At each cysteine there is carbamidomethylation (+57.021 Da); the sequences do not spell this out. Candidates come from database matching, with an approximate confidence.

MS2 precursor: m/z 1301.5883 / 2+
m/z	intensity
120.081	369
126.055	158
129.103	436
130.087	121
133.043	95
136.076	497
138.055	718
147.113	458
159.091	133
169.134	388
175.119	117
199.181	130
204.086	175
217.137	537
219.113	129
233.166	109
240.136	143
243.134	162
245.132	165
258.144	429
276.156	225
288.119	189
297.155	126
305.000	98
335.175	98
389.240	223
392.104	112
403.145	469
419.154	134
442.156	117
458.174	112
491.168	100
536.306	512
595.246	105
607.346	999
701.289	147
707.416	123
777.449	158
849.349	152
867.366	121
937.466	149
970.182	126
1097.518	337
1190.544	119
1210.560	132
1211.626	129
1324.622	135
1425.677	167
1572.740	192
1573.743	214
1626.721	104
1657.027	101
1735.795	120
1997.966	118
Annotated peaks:
y(1) +K 147.113
y(2) +E 276.156
y(3) +I 389.240
y(4) +F 536.306
y(5) +A 607.346
y(7) +AV 777.449
y(8) +C 937.466
y(9) +C 1097.518
y(11) +NL 1324.622
y(12) +T 1425.677
y(13) +F 1572.740
y(14) +Y 1735.795
b(2) +LM 245.132
b(8) 867.366
y(1)-H2O 129.103
y(1)-NH3 130.087
y(2)-H2O 258.144
b(8)-H2O 849.349
a(2) 217.137
int. AF 219.113
int. IE 243.134
int. TGE 288.119
int. CCA 392.104
int. TGED 403.145
immonium F 120.081
immonium C(cam) 133.043
immonium Y 136.076
y(13) isotope 1573.743
Hits:
* LMTGEDGYYFTNLCCAVAFIEK, firm
Modifications: only the fixed ones
Formula: C116H172N26O36S3
Organism: Homo sapiens
Observed mass: 2601.162 Da
Residues the ladder does not order: L1-M2, T3-Y8, N12-L13, A16-V17

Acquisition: Organism(s): Homo sapiens. For digestion, trypsin was used. These are HCD spectra.